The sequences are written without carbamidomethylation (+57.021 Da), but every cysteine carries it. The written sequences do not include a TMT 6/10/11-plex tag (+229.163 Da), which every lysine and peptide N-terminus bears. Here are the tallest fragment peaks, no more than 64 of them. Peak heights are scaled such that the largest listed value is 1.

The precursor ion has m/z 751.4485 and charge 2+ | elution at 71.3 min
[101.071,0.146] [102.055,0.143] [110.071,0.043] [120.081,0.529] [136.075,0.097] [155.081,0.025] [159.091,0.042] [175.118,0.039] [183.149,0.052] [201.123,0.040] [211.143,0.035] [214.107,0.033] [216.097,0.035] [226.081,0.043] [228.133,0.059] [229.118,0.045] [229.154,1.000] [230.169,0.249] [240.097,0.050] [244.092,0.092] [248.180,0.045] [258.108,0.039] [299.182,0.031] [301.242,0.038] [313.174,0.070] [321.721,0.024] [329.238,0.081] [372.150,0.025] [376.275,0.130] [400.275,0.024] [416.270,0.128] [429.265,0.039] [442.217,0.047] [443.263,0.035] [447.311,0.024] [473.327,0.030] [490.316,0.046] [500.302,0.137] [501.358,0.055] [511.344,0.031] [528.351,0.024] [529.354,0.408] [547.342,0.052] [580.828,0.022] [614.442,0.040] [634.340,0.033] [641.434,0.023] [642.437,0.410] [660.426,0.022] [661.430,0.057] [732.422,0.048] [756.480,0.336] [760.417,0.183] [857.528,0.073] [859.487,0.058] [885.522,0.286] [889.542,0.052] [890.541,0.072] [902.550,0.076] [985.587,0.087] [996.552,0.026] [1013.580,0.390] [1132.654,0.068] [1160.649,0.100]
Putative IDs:
1) VSLLNEQFLPL | 0.99
Elemental formula: C68[13C]4H117N14[15N]O19 | Calculated monoisotopic mass: 1500.8755 Da | Precursor mass error: +4.6 ppm | Share of listed intensity explained: 74% | Protein match: HEAT repeat-containing protein 1 (HEATR1, Q9H583) | Protein positions: 418-428 | Species: Homo sapiens | Peptide ends: one end was not made by the enzyme | Residues whose order the peaks leave open: P10-L11
Peak identities:
229.154 → y(2)+
120.081 → immonium F
642.437 → b(4)+
529.354 → b(3)+
1013.580 → b(7)+
756.480 → b(5)+
885.522 → b(6)+
230.169 → cleaved tag
101.071 → immonium Q
102.055 → immonium E
416.270 → b(2)+
1160.649 → b(8)+
244.092 → int. NE
985.587 → a(7)+
329.238 → b(1)+
857.528 → a(6)+
1132.654 → a(8)+
228.133 → int. LN
501.358 → a(3)+
240.097 → int. EQ-H2O
226.081 → int. NE-H2O
201.123 → int. SL
614.442 → a(4)+
258.108 → int. EQ
301.242 → a(1)+
211.143 → y(2)-H2O+
216.097 → int. NE-CO
511.344 → b(3)-H2O+
996.552 → b(7)-NH3+
372.150 → int. NEQ

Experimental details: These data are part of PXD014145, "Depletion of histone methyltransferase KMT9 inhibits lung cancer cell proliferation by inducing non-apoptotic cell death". Sample: Homo sapiens. Conditions of this sample: strain: A549; material: cells; time: 3 days after transfection; medium: DMEM with 10% fetal calf serum; mixed conditions: siControl and siKMT9alpha knock-down, 4 replicates each. Protease for the digest: trypsin. MS/MS on Q Exactive, fragmentation by HCD.